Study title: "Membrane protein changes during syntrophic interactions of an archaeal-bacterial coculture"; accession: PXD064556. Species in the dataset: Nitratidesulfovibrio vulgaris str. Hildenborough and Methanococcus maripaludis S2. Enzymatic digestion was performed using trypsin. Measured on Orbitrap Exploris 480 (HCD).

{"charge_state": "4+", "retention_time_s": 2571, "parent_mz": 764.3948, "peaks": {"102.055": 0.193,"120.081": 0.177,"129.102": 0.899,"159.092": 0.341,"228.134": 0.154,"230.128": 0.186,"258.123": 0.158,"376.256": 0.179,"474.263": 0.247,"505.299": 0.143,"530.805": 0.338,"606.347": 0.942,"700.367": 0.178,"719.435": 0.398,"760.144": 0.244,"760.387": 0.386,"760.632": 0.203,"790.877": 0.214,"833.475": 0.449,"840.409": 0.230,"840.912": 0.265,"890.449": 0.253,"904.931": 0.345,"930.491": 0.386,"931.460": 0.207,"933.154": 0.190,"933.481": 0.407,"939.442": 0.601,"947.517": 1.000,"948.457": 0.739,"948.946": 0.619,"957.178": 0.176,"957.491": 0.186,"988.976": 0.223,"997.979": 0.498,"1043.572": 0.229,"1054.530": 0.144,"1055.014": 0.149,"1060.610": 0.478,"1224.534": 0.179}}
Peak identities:
376.256,y3
505.299,y4
606.347,y5
719.435,y6
833.475,y7
947.517,y8
474.263,y8++
1060.610,y9
530.805,y9++
890.449,y23+++
933.154,y24+++
258.123,b2
1224.534,b10
790.877,b13++
840.409,b14++
904.931,b15++
997.979,b17++
1054.530,b18++
129.102,y1-H2O
930.491,y8-NH3
1043.572,y9-NH3
939.442,b16-H2O++
988.976,b17-H2O++
230.128,a2
760.144,precursor-NH3++++
228.134,int(LN)
102.055,immonium E
120.081,immonium F
159.092,immonium W
840.912,b14++ M+1
933.481,y24+++ M+1
ID: WAKFDEENGFKLDVESVLNNITEKTK
P(correct): 98%
Modified residues: none
Molecular formula: C137H212N34O45
Monoisotopic mass: 3053.5346 Da
Bond coverage: 13 of 25
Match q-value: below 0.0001
Taxon: Methanococcus maripaludis
Precursor neutral mass: 3053.550 Da
Order not shown by the fragments: W1-A2, F4-F10, K11-D13, S16-V17, K24-K26